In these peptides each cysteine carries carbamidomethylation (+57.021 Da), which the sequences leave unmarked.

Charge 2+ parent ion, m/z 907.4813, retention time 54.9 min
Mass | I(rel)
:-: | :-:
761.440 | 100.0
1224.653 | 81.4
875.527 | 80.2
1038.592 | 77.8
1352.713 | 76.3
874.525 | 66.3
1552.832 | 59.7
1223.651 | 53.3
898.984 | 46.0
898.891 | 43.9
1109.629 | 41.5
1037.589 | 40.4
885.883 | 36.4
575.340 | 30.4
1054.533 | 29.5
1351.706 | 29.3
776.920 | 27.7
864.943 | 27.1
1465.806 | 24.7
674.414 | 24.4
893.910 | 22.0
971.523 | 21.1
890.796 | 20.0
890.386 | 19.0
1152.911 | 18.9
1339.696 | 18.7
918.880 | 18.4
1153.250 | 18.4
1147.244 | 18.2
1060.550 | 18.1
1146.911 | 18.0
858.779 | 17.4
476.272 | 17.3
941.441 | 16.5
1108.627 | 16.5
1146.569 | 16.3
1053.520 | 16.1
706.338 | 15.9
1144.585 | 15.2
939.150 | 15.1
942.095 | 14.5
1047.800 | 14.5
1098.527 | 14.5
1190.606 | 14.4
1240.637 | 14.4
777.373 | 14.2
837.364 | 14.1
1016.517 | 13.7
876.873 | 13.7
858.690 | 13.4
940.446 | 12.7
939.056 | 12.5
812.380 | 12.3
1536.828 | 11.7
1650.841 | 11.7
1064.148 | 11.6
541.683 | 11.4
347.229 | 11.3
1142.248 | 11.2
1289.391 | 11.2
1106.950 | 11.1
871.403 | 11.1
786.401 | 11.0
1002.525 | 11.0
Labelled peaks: y3 = 347.229, y4 = 476.272, y5 = 575.340, y6 = 674.414, b6 = 706.338, y7 = 761.440, b7 = 777.373, y8 = 874.525, b8 = 940.446, y9 = 1037.589, b9 = 1053.520, y10 = 1108.627, y11 = 1223.651, y12 = 1351.706, b15-17 = 1650.841
Top hit: YVSLQDAYLSVVESLK
How sure: near certain, 99%
Other contenders: none close
Modified residues: none; Chemical formula: C83H132N18O27; Monoisotopic mass: 1812.9509 Da; Error: -1.6 ppm; Matched intensity: 28%; Bond coverage: 10 of 15; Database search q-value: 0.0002; Protein: CTP synthase (pyrG, P65923); Taxon: Staphylococcus aureus

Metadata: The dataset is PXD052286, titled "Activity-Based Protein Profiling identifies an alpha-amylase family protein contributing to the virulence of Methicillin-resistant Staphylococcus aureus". The sample derives from Staphylococcus aureus. Sample conditions: strain: USA300 JE2; material: cells; medium: tryptic soy agar with 100 mM MgCl2; time: 24 h growth; extract: streptavidin enrichment of probe-labelled proteins. Digest: trypsin. MS instrument: LTQ Orbitrap | fragmentation: CID.